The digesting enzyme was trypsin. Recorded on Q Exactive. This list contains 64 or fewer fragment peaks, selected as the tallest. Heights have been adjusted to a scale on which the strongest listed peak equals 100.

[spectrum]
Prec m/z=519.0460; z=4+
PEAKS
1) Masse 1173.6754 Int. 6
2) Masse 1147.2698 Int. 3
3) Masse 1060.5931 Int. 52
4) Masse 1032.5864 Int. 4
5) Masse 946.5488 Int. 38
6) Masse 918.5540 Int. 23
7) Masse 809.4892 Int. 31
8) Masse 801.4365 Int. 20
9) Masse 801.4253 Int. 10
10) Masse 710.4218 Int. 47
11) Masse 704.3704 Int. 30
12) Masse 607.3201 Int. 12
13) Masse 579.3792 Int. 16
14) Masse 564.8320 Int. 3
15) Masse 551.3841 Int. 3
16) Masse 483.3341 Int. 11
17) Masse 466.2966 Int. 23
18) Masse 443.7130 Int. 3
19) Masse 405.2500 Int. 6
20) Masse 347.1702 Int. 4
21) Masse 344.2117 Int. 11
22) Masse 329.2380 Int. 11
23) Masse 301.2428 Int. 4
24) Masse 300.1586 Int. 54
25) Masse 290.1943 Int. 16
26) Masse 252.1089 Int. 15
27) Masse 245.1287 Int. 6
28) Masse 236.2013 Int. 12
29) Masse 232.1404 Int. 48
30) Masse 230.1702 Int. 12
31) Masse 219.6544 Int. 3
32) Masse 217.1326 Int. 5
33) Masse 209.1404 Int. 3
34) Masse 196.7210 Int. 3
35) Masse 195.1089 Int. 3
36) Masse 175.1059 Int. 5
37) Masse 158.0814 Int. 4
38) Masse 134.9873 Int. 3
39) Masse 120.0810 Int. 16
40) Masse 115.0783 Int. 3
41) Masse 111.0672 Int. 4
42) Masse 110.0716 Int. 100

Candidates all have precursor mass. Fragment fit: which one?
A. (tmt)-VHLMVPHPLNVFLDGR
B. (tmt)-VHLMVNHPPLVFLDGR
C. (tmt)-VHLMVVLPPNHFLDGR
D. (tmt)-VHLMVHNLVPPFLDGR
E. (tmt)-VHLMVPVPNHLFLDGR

Answer: D

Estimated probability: 0.99
Peaks accounted for: 110.07 = H immonium, 120.08 = F immonium, 217.13 = PF-CO internal, 230.17 = tag ion, 232.14 = y2+, 245.13 = PF internal, 252.11 = HN internal, 290.19 = b3++, 301.24 = a1+, 329.24 = b1+, 347.17 = y3+, 405.25 = b5++, 466.30 = b2+, 551.38 = a3+, 579.38 = b3+, 607.32 = y5+, 704.37 = y6+, 710.42 = b4+, 801.43 = y7+, 809.49 = b5+, 918.55 = a6+, 946.55 = b6+, 1060.59 = b7+, 1173.68 = b8+